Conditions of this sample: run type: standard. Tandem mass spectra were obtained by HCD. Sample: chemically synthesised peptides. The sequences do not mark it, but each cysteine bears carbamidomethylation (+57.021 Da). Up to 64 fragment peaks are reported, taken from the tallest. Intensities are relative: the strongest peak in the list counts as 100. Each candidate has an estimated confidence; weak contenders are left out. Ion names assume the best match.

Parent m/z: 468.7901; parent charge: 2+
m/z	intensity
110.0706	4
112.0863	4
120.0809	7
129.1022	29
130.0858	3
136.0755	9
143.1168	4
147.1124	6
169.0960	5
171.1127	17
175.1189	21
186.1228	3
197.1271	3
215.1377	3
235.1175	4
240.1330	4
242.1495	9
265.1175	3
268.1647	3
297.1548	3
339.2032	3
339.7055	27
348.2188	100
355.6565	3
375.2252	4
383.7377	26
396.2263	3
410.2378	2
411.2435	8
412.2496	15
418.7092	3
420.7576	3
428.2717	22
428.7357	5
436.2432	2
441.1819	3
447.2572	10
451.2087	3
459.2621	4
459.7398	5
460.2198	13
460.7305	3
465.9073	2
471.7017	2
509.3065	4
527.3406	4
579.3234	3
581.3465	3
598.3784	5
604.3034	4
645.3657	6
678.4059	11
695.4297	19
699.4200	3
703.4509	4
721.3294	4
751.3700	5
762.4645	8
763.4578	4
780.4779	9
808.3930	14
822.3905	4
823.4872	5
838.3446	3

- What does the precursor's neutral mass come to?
  (m/z − 1.00728) × 2 = 935.566 Da.

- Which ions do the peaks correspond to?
  175.12 is y1; 428.27 is y3; 527.34 is y4; 598.38 is y5; 695.43 is y6; 348.22 is y6^2; 383.74 is y7^2; 823.49 is y8; 412.25 is y8^2; 171.11 is b2; 242.15 is b3; 339.20 is b4; 410.24 is b5; 509.31 is b6; 762.46 is b8; 411.24 is y3-17; 581.35 is y5-17; 678.41 is y6-17; 339.71 is y6-17^2; 375.23 is y7-17^2; 143.12 is a2; 169.10 is int. AP; 197.13 is int. VP; 240.13 is int. APA; 268.16 is int. PAV; 297.15 is int. GAPA; 112.09 is imm(R-17)

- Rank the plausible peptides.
  LGAPAVPRR - 99%

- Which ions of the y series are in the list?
  y1, y3, y4, y5, y6, y7 and y8.